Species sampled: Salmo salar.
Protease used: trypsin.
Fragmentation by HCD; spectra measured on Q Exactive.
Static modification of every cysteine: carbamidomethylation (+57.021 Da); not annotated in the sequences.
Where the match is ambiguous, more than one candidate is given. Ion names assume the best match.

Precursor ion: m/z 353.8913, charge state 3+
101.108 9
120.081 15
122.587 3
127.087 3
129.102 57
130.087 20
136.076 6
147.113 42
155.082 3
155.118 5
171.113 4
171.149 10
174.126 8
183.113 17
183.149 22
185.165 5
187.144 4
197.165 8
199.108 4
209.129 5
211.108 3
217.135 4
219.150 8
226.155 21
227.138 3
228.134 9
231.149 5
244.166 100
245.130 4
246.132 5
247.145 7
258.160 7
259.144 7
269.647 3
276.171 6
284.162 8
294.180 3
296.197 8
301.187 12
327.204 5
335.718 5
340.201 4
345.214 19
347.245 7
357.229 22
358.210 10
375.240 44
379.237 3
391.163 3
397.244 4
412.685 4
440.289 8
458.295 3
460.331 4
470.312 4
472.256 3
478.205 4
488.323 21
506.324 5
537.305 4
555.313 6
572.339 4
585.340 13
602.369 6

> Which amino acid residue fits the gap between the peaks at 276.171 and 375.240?
Peak-to-peak difference 99.069; matches valine (V), residue mass 99.068.

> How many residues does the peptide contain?
9 residues in total.

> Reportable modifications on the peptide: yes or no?
No, none.

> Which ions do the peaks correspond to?
147.11 -> y1 +K; 244.17 -> y2 +P; 122.59 -> y2^2; 345.21 -> y3 +T; 458.30 -> y4 +L; 572.34 -> y5 +N; 276.17 -> b2 +KF; 375.24 -> b3 +V; 488.32 -> b4 +L; 602.37 -> b5 +N; 129.10 -> y1-H2O; 130.09 -> y1-NH3; 226.16 -> y2-H2O; 227.14 -> y2-NH3; 327.20 -> y3-H2O; 440.29 -> y4-H2O; 555.31 -> y5-NH3; 258.16 -> b2-H2O; 259.14 -> b2-NH3; 357.23 -> b3-H2O; 358.21 -> b3-NH3; 470.31 -> b4-H2O; 585.34 -> b5-NH3; 101.11 -> a1; 347.25 -> a3; 460.33 -> a4; 171.11 -> internal TP-CO; 199.11 -> internal TP; 219.15 -> internal FV-CO; 228.13 -> internal LN; 247.15 -> internal FV; 120.08 -> immonium F

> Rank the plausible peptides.
#1 KFVLNLTPK [99%]

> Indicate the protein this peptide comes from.
Vascular cell adhesion protein 1 isoform X1 (LOC106598299, A0A1S3QXK6), residues 49 to 57.

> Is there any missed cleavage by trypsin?
1 left uncut: after K1.